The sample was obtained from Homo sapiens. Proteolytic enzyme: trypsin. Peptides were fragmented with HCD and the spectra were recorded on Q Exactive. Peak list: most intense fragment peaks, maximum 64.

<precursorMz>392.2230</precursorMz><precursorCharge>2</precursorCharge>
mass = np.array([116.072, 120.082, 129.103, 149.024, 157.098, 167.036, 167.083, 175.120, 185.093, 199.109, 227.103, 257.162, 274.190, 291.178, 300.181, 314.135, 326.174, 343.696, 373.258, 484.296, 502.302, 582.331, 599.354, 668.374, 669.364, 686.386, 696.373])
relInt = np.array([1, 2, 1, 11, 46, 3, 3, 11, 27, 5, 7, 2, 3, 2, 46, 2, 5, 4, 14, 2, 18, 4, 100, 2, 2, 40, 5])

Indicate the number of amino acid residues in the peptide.
Residues: 7.

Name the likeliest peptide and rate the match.
1) PSPEVVR [99%]

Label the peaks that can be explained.
a2	157.098
b2-H2O	167.083
y1	175.120
b2	185.093
internal PE-CO	199.109
internal PE	227.103
y2-NH3	257.162
y2	274.190
y5-H2O++	291.178
y5++	300.181
internal SPE	314.135
internal PEV	326.174
y6++	343.696
y3	373.258
y4-H2O	484.296
y4	502.302
y5-NH3	582.331
y5	599.354
y6-H2O	668.374
y6-NH3	669.364
y6	686.386